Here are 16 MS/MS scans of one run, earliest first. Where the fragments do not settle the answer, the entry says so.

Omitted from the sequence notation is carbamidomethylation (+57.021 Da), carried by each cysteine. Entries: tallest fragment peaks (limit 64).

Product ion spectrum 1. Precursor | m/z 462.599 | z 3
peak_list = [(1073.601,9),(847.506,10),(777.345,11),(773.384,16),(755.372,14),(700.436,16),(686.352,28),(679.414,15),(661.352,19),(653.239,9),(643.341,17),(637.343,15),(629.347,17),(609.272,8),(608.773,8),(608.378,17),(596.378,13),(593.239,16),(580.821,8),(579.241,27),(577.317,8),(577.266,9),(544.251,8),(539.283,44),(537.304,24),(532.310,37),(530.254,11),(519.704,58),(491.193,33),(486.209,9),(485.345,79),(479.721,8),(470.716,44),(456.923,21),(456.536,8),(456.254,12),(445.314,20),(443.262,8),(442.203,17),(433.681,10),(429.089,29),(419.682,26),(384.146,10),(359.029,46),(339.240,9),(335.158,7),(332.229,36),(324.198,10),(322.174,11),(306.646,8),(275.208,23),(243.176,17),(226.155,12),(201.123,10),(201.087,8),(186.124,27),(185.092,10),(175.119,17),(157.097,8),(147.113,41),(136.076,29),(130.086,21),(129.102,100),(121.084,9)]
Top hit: KPSPEFSQPLKK (prob. 99%)
Modified residues: none
Assigned peaks: y1-H2O at 129.102, y1-NH3 at 130.086, y1 at 147.113, b3++ at 157.097, b2 at 226.155, y4++ at 243.176, y2 at 275.208, PLK internal at 339.240, prec-NH3+++ at 456.923, y4 at 485.345, y9++ at 537.304, b5 at 539.283, y10++ at 580.821, y5-NH3 at 596.378, y11++ at 629.347, b6 at 686.352, y6 at 700.436, b7-H2O at 755.372, b7 at 773.384, y7 at 847.506, y9 at 1073.601
Probably co-isolated: M[Oxidation]KETAEAYLGKK (3+), giving y3 at 332.229, y4 at 445.314, b5 at 577.266, y5 at 608.378, y6 at 679.414, b7 at 777.345

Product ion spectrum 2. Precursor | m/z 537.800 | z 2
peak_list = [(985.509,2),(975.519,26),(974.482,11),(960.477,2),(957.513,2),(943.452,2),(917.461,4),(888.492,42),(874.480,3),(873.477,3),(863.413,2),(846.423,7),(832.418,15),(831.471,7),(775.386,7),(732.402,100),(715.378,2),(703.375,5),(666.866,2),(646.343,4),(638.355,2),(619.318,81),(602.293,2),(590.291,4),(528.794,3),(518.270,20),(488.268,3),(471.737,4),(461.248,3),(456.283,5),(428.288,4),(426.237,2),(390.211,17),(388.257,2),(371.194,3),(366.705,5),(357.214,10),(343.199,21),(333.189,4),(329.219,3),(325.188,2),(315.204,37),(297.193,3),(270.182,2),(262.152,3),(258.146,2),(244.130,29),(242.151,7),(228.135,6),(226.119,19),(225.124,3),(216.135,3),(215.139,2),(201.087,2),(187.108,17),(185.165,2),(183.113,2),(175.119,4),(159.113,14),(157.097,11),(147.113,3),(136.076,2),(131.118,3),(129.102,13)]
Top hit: VSGVITQGASR (prob. 99%)
Modified residues: none
Assigned peaks: a2 at 159.113, y1 at 175.119, b2 at 187.108, IT internal at 215.139, a3 at 216.135, b3-H2O at 226.119, b3 at 244.130, y2 at 262.152, GVI internal at 270.182, a4 at 315.204, b4-H2O at 325.188, y3 at 333.189, b4 at 343.199, SGVI internal at 357.214, y7++ at 366.705, y4 at 390.211, a5 at 428.288, b5 at 456.283, y10++ at 488.268, y5 at 518.270, prec-H2O++ at 528.794, y6-NH3 at 602.293, y6 at 619.318, y7-NH3 at 715.378, y7 at 732.402, y8 at 831.471, y9 at 888.492, y10-H2O at 957.513, y10 at 975.519
Probably co-isolated: VGAAEEELQK (2+), giving y1 at 147.113, b2 at 157.097, b3 at 228.135, y3 at 388.257, y5 at 646.343, y6 at 775.386, y7 at 846.423, y8 at 917.461, y9 at 974.482

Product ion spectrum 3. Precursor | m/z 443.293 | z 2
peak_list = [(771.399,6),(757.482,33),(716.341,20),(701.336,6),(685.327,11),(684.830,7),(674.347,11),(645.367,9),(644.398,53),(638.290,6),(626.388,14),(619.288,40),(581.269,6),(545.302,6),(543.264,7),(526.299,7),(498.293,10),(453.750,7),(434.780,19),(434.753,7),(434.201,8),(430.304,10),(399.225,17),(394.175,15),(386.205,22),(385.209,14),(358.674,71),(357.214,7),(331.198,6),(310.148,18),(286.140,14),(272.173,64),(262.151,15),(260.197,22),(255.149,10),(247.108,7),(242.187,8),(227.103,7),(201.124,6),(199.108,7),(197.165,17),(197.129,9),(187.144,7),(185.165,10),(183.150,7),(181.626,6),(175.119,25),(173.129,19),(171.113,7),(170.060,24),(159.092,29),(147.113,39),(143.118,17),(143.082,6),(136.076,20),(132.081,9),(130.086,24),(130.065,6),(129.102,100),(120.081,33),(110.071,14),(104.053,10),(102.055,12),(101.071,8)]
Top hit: KIVDAVIK (prob. 99%)
Modified residues: none
Assigned peaks: y1-H2O at 129.102, y1-NH3 at 130.086, y1 at 147.113, b2 at 242.187, y2 at 260.197, VDA internal at 286.140, VDAV internal at 385.209, IVDA internal at 399.225, y4 at 430.304, prec-NH3++ at 434.780, b6 at 626.388, y6 at 644.398, y7 at 757.482

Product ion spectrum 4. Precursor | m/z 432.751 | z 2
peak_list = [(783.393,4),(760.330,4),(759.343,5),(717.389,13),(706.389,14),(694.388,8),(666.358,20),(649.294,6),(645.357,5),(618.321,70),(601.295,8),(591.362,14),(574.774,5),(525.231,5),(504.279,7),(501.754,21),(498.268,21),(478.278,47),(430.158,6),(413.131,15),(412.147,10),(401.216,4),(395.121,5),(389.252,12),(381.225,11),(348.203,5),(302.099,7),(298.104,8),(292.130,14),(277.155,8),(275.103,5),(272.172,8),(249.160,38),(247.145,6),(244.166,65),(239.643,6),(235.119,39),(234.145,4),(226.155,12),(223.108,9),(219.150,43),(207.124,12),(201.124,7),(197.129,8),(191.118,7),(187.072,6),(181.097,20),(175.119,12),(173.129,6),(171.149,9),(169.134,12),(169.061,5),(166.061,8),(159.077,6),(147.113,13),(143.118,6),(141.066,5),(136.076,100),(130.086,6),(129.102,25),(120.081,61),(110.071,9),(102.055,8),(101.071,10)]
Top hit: AVPVPEPR (prob. 90%)
Modified residues: none
Assigned peaks: immonium E at 102.055, a2 at 143.118, y1 at 175.119, y2 at 272.172, y3 at 401.216, y4 at 498.268, y6 at 694.388
Probably co-isolated: IYQGEDLPHPK (3+), giving y1 at 147.113, y2 at 244.166, b2 at 277.155, y3 at 381.225, y4 at 478.278, y5 at 591.362, y6 at 706.389

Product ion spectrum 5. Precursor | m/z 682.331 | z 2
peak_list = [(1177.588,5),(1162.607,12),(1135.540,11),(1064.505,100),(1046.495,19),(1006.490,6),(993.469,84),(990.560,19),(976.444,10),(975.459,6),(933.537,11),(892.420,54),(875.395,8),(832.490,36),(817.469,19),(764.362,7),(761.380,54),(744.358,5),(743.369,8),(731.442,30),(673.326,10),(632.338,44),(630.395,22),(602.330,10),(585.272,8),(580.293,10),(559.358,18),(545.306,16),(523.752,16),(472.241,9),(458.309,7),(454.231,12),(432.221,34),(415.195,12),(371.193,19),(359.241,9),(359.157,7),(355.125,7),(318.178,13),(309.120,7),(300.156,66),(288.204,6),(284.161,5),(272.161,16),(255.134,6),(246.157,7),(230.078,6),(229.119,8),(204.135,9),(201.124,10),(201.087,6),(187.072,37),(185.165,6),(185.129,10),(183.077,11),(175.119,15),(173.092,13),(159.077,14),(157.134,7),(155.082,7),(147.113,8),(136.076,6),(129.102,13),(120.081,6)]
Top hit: DAIATMESINNGK (prob. 99%)
Modified residues: none
Assigned peaks: y1-H2O at 129.102, y1 at 147.113, AT-H2O internal at 155.082, AI-CO internal at 157.134, a2 at 159.077, AT internal at 173.092, AI internal at 185.129, b2 at 187.072, SI internal at 201.124, y2 at 204.135, a3 at 272.161, b3 at 300.156, y3 at 318.178, b4 at 371.193, y4-NH3 at 415.195, y4 at 432.221, b5-H2O at 454.231, b5 at 472.241, y10-H2O++ at 523.752, y5 at 545.306, y11-H2O++ at 580.293, b6-H2O at 585.272, y6 at 632.338, prec-H2O++ at 673.326, y7-H2O at 743.369, y7-NH3 at 744.358, y7 at 761.380, y8-NH3 at 875.395, y8 at 892.420, y9-H2O at 975.459, y9-NH3 at 976.444, y9 at 993.469, y10 at 1064.505, y11 at 1177.588

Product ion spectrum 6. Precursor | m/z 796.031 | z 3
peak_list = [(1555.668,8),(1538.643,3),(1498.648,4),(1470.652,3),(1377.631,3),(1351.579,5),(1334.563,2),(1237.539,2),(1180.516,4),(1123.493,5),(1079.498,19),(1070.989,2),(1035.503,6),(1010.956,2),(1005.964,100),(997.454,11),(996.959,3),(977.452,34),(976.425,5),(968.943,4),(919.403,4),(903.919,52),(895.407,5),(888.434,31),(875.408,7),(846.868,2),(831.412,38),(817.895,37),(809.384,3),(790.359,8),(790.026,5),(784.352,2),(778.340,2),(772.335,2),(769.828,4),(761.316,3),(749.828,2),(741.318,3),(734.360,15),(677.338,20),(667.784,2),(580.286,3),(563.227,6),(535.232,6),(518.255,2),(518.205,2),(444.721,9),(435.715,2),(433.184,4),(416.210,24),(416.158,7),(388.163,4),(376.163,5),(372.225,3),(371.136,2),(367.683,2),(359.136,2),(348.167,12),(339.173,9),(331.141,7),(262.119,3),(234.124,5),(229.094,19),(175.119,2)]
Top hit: WSEVSYSYRPEMHGQSWTR (prob. 60%)
Assigned peaks: y1 at 175.119, y5++ at 339.173, y6++ at 367.683, y5 at 677.338, y6 at 734.360, b12-NH3++ at 749.828, prec-H2O+++ at 790.026, prec-NH3+++ at 790.359, b14-NH3++ at 846.868, b15++ at 919.403

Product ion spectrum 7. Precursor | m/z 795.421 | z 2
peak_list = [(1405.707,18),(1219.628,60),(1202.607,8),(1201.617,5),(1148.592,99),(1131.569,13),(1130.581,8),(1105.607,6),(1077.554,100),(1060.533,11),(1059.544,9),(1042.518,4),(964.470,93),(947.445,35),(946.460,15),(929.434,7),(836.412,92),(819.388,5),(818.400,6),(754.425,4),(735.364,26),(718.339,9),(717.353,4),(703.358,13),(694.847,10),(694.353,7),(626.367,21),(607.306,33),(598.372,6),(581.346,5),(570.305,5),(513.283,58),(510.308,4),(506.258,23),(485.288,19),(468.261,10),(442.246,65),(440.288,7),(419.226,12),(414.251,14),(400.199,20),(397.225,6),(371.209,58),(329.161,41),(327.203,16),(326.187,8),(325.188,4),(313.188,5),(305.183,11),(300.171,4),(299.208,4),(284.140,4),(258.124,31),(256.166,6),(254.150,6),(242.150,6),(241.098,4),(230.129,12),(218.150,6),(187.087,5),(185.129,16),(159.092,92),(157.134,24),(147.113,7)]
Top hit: AIWAALQTQTSNSAK (prob. 99%)
Modified residues: none
Assigned peaks: y1 at 147.113, a2 at 157.134, immonium W at 159.092, b2 at 185.129, y2 at 218.150, WA-CO internal at 230.129, LQ internal at 242.150, AAL internal at 256.166, WA internal at 258.124, IW internal at 300.171, y3 at 305.183, ALQ internal at 313.188, WAA internal at 329.161, b3 at 371.209, a4 at 414.251, y4 at 419.226, b4 at 442.246, a5 at 485.288, y5 at 506.258, b5 at 513.283, a6 at 598.372, y6 at 607.306, b6 at 626.367, y13-H2O++ at 694.353, y13-NH3++ at 694.847, y13++ at 703.358, y7-H2O at 717.353, y7-NH3 at 718.339, y7 at 735.364, b7 at 754.425, y8-H2O at 818.400, y8-NH3 at 819.388, y8 at 836.412, y9-H2O at 946.460, y9-NH3 at 947.445, y9 at 964.470, y10-H2O at 1059.544, y10-NH3 at 1060.533, y10 at 1077.554, y11-H2O at 1130.581, y11-NH3 at 1131.569, y11 at 1148.592, y12-H2O at 1201.617, y12-NH3 at 1202.607, y12 at 1219.628, y13 at 1405.707

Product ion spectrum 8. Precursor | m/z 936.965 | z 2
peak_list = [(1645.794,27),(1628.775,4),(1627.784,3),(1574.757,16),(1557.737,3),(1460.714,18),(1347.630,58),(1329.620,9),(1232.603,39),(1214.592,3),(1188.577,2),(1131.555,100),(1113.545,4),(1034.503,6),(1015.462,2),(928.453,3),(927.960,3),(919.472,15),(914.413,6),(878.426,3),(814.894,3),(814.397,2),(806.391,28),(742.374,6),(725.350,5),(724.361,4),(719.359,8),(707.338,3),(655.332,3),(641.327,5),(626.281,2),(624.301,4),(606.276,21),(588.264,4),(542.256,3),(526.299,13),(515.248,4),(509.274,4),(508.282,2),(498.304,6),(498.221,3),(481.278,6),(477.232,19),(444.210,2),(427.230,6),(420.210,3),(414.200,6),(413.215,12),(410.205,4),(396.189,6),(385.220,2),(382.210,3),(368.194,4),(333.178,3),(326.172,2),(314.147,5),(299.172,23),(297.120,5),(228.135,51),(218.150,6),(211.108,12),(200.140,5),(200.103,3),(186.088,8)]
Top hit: VQANLDTPDISIEGSDAK (prob. 99%)
Modified residues: none
Assigned peaks: AN internal at 186.088, QA internal at 200.103, a2 at 200.140, b2-NH3 at 211.108, y2 at 218.150, b2 at 228.135, b3 at 299.172, QAN internal at 314.147, PDI internal at 326.172, y3 at 333.178, a4 at 385.220, b4-NH3 at 396.189, b4 at 413.215, ANLD internal at 414.200, y4 at 420.210, QANL internal at 427.230, NLDT internal at 444.210, y5 at 477.232, a5 at 498.304, b5-NH3 at 509.274, b5 at 526.299, y6-H2O at 588.264, y6 at 606.276, b6-NH3 at 624.301, b6 at 641.327, PDISIE internal at 655.332, y7 at 719.359, b7-H2O at 724.361, b7-NH3 at 725.350, b7 at 742.374, y8 at 806.391, y16-H2O++ at 814.397, y16-NH3++ at 814.894, y17-H2O++ at 878.426, y9 at 919.472, prec-H2O++ at 927.960, prec-NH3++ at 928.453, y10 at 1034.503, y11-H2O at 1113.545, y11 at 1131.555, y12-H2O at 1214.592, y12 at 1232.603, y13-H2O at 1329.620, y13 at 1347.630, y14 at 1460.714, y15-NH3 at 1557.737, y15 at 1574.757, y16-H2O at 1627.784, y16-NH3 at 1628.775, y16 at 1645.794

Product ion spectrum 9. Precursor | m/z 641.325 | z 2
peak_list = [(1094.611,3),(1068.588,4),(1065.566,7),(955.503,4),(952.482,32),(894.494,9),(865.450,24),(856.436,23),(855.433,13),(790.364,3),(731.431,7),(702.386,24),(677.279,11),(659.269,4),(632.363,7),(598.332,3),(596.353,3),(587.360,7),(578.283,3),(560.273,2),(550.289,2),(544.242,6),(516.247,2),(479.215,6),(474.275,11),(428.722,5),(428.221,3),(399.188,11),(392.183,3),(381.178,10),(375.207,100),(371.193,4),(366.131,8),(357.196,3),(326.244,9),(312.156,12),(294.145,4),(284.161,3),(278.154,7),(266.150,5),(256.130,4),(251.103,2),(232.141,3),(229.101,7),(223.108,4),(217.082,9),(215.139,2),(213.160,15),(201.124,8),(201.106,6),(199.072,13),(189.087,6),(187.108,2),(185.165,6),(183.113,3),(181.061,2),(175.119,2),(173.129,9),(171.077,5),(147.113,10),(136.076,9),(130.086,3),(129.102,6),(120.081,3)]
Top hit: ESLSYDLVPMK (prob. 99%)
Modified residues: none
Assigned peaks: y1-H2O at 129.102, y1-NH3 at 130.086, immonium Y at 136.076, y1 at 147.113, SL-CO internal at 173.129, SL-H2O internal at 183.113, LV-CO internal at 185.165, a2 at 189.087, b2-H2O at 199.072, PM-CO internal at 201.106, SL internal at 201.124, LV internal at 213.160, b2 at 217.082, SY-CO internal at 223.108, PM internal at 229.101, SY internal at 251.103, y2 at 278.154, b3-H2O at 312.156, y3-H2O at 357.196, SYD internal at 366.131, y3 at 375.207, YDL internal at 392.183, b4-H2O at 399.188, y4 at 474.275, LSYD internal at 479.215, y5 at 587.360, b6-H2O at 677.279, y6 at 702.386, b7-H2O at 790.364, y7 at 865.450, y8 at 952.482, y9 at 1065.566
Probably co-isolated: VSSLYVGSDLLK (2+), giving b2 at 187.108, b5 at 550.289, y6 at 632.363, y7 at 731.431, y8 at 894.494, y10 at 1094.611

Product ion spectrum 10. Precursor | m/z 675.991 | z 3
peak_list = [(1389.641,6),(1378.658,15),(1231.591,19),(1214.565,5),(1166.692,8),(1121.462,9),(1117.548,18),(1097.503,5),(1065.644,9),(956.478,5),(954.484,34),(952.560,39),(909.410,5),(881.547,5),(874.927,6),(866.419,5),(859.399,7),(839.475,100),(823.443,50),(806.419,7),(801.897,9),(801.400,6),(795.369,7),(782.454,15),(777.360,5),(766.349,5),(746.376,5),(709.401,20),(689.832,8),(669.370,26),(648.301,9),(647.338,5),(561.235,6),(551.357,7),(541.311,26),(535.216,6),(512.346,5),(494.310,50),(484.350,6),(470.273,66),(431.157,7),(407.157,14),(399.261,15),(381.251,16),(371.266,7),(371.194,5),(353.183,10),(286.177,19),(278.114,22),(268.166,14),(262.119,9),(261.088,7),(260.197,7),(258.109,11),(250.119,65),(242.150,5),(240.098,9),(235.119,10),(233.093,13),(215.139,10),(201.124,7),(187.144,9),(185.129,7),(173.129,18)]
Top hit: NYEQLFNYMNSQPHLK (prob. 99%)
Modified residues: none
Assigned peaks: PH internal at 235.119, EQ-H2O internal at 240.098, QL internal at 242.150, a2 at 250.119, EQ internal at 258.109, y2 at 260.197, b2-NH3 at 261.088, FN internal at 262.119, b2 at 278.114, EQL-H2O internal at 353.183, EQL internal at 371.194, b3 at 407.157, y4 at 494.310, b4 at 535.216, b5 at 648.301, y11++ at 689.832, y6 at 709.401, y12++ at 746.376, b6-H2O at 777.360, b6 at 795.369, y13-H2O++ at 801.400, y13-NH3++ at 801.897, y7-NH3 at 806.419, y7 at 823.443, y14-NH3++ at 866.419, y14++ at 874.927, b7 at 909.410, y8 at 954.484, y9 at 1117.548, y10-NH3 at 1214.565, y10 at 1231.591, y11 at 1378.658
Probably co-isolated: LATLLGLQAPPTR (2+), giving b2 at 185.129, b3 at 286.177, b4 at 399.261, y4 at 470.273, b5 at 512.346, y5 at 541.311, y6 at 669.370, y7 at 782.454, y8 at 839.475, b9 at 881.547, y9 at 952.560, y10 at 1065.644, y11 at 1166.692

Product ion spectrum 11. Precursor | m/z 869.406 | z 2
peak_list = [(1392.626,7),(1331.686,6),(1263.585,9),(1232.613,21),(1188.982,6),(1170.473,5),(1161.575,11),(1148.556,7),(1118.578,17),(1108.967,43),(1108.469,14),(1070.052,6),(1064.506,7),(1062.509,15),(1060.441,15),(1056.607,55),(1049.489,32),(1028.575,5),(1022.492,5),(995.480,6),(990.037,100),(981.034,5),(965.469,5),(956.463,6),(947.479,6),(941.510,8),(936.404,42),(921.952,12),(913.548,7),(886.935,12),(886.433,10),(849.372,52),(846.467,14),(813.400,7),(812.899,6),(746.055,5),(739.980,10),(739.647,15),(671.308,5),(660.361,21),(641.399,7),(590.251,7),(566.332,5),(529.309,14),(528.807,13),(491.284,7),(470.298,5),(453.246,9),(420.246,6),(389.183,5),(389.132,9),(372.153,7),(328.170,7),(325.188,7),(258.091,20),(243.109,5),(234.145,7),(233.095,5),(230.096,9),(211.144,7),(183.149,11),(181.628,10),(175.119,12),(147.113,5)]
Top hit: MTIEDVLSPGTCVCR (prob. 99%)
Modified residues: only the fixed ones
Assigned peaks: y1 at 175.119, b2 at 233.095, b3-H2O at 328.170, b5 at 590.251, b6-H2O at 671.308, y7 at 849.372, y8 at 936.404, y9 at 1049.489, y10 at 1148.556, y11 at 1263.585, y12 at 1392.626
Probably co-isolated: VLKEVEGMTPEHCIFASNTSALPINQIASVSK (4+), giving y1 at 147.113, y2 at 234.145, y4 at 420.246, b4 at 470.298, y5 at 491.284, y8 at 846.467, y10 at 1056.607

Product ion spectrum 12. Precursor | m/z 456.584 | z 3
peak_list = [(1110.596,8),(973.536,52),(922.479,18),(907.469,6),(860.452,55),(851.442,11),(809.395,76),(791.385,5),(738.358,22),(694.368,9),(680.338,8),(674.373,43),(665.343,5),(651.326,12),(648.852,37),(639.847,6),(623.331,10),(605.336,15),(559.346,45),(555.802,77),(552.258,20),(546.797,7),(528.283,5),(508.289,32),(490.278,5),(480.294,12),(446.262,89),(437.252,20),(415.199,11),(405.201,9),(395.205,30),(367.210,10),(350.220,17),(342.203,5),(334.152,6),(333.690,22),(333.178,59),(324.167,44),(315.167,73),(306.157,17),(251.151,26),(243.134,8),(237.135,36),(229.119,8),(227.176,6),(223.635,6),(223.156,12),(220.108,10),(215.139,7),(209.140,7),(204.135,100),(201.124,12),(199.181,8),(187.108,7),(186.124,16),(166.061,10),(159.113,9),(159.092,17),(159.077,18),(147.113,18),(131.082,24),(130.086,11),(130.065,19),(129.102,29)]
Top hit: ASVHLWDLLEGK (prob. 99%)
Modified residues: none
Assigned peaks: y1-H2O at 129.102, y1-NH3 at 130.086, a2 at 131.082, y1 at 147.113, b2 at 159.077, immonium W at 159.092, y2-H2O at 186.124, y2-NH3 at 187.108, LL-CO internal at 199.181, DL-CO internal at 201.124, y2 at 204.135, VH-CO internal at 209.140, LE-CO internal at 215.139, HL-CO internal at 223.156, y4++ at 223.635, LL internal at 227.176, DL internal at 229.119, VH internal at 237.135, LE internal at 243.134, HL internal at 251.151, SVH-H2O internal at 306.157, y3-H2O at 315.167, SVH internal at 324.167, y3 at 333.178, DLL internal at 342.203, VHL internal at 350.220, a4 at 367.210, b4 at 395.205, b7++ at 405.201, LWD internal at 415.199, SVHL internal at 437.252, y4 at 446.262, a5 at 480.294, b5-H2O at 490.278, b5 at 508.289, LWDL internal at 528.283, y9-H2O++ at 546.797, HLWD internal at 552.258, y9++ at 555.802, y5 at 559.346, y10++ at 605.336, y11-H2O++ at 639.847, y11++ at 648.852, y6 at 674.373, b6 at 694.368, b7-H2O at 791.385, b7 at 809.395, y7 at 860.452, b8 at 922.479, y8 at 973.536, y9 at 1110.596

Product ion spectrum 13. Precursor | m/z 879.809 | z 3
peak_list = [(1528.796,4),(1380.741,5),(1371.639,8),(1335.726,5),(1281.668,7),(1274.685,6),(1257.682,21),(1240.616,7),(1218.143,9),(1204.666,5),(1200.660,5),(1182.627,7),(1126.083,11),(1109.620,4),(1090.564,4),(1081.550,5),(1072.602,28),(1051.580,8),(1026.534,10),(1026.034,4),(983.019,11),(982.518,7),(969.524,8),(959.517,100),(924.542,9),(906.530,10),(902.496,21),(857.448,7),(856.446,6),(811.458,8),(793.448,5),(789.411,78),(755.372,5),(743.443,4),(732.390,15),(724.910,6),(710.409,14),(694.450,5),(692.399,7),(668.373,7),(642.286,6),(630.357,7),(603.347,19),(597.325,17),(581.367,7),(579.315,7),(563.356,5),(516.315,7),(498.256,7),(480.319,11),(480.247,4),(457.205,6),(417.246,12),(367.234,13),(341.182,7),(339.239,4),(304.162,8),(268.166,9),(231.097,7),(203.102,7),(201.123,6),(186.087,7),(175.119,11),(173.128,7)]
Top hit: TEPGLVLTLGQGDVGQLGLGESVLER (prob. 99%)
Modified residues: none
Assigned peaks: y1 at 175.119, GQ internal at 186.087, a2 at 203.102, b2 at 231.097, PGL internal at 268.166, y2 at 304.162, PGLV internal at 367.234, y3 at 417.246, b5-H2O at 480.247, PGLVL internal at 480.319, b5 at 498.256, y4 at 516.315, b6-H2O at 579.315, PGLVLT internal at 581.367, b6 at 597.325, y5 at 603.347, b7-H2O at 692.399, b7 at 710.409, y6 at 732.390, y7 at 789.411, b8-H2O at 793.448, b8 at 811.458, y17++ at 857.448, y8 at 902.496, b9-H2O at 906.530, b9 at 924.542, y9 at 959.517, y10 at 1072.602, b11 at 1109.620, y11 at 1200.660, y12 at 1257.682, b13 at 1281.668, b14 at 1380.741, y15 at 1528.796

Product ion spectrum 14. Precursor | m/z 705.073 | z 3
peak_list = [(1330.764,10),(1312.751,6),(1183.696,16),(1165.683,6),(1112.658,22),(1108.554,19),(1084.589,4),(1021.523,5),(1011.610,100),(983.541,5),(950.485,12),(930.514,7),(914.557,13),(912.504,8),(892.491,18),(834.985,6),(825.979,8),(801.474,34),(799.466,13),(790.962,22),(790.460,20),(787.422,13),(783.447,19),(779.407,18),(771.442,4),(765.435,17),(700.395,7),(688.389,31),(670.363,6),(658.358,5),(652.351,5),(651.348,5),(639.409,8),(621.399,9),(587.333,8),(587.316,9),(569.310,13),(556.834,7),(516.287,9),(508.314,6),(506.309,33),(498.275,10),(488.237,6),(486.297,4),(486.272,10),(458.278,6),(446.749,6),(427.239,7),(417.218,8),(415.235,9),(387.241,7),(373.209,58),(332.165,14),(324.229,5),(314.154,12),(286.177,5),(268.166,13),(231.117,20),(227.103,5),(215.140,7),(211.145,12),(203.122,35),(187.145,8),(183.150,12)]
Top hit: VMTIAPGLFATPLLTTLPEK (prob. 99%)
Modified residues: none
Assigned peaks: PL-CO internal at 183.150, TI-CO internal at 187.145, a2 at 203.122, PL internal at 211.145, TI internal at 215.140, PE internal at 227.103, b2 at 231.117, PGL internal at 268.166, TIA internal at 286.177, b3-H2O at 314.154, PLL internal at 324.229, b3 at 332.165, y3 at 373.209, PGLF internal at 415.235, MTIA internal at 417.218, b4-H2O at 427.239, PGLFA internal at 486.272, y4 at 486.297, b5-H2O at 498.275, y9++ at 506.309, b5 at 516.287, y10++ at 556.834, PGLFAT internal at 587.316, PLLTTL internal at 639.409, b7-H2O at 652.351, b7 at 670.363, y6 at 688.389, b8-H2O at 765.435, b8 at 783.447, y15-H2O++ at 790.460, y15-H2O++ iso1 at 790.962, y15++ at 799.466, y7 at 801.474, y16-H2O++ at 825.979, y16++ at 834.985, b9-H2O at 912.504, y8 at 914.557, b9 at 930.514, b10-H2O at 983.541, y9 at 1011.610, b11-H2O at 1084.589, y10 at 1112.658, y11-H2O at 1165.683, y11 at 1183.696, y12 at 1330.764
Probably co-isolated: DIHTLAQLISAYSLVDPEK (3+), giving y4 at 488.237, b6 at 651.348, b7 at 779.407, y7 at 787.422, b8 at 892.491, y8 at 950.485, y9 at 1021.523, y10 at 1108.554

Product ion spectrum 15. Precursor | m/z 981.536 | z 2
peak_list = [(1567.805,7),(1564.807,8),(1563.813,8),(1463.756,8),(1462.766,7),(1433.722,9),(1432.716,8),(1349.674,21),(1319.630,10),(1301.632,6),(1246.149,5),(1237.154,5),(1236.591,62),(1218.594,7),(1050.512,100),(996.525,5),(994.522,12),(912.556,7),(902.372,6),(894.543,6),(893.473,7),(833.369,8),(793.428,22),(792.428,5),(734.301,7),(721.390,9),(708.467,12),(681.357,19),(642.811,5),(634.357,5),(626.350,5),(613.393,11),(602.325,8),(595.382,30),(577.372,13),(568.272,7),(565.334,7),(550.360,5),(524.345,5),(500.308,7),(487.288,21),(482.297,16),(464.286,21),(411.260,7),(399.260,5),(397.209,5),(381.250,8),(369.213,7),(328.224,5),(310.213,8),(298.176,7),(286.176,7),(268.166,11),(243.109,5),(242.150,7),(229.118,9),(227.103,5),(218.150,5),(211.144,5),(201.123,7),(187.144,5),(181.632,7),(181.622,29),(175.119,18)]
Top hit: LATLTLLWPCPMTFVAK (prob. 99%)
Modified residues: only the fixed ones
Assigned peaks: y2-NH3 at 201.123, y2 at 218.150, b3-H2O at 268.166, b3 at 286.176, LTL-H2O internal at 310.213, LTL internal at 328.224, b4-H2O at 381.250, b4 at 399.260, y4 at 464.286, b5-H2O at 482.297, b5 at 500.308, y5 at 565.334, b6-H2O at 595.382, b6 at 613.393, b7-H2O at 708.467, PCPMTF internal at 734.301, y7 at 793.428, b8-H2O at 894.543, b8 at 912.556, y9 at 1050.512, y10 at 1236.591, y11 at 1349.674, y12 at 1462.766, y13 at 1563.813, y13 iso1 at 1564.807

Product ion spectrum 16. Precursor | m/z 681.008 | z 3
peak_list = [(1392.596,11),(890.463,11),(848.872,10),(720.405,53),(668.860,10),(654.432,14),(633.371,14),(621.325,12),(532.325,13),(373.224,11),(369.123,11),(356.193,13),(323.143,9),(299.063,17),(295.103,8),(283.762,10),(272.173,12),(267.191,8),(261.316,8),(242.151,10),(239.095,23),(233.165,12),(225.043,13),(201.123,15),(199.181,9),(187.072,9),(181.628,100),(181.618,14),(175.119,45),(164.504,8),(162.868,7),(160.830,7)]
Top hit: QNLFQEADDFLSTFLPR (prob. 90%)
Modified residues: none
Assigned peaks: y1 at 175.119, y2 at 272.173, b3 at 356.193, y4 at 532.325, y5 at 633.371, y6 at 720.405

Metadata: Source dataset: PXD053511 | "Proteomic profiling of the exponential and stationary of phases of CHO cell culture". Sample from Cricetulus griseus. The protein sample was treated with trypsin for digestion. The peptide ions were fragmented by HCD; the mass spectrometer was Orbitrap Eclipse.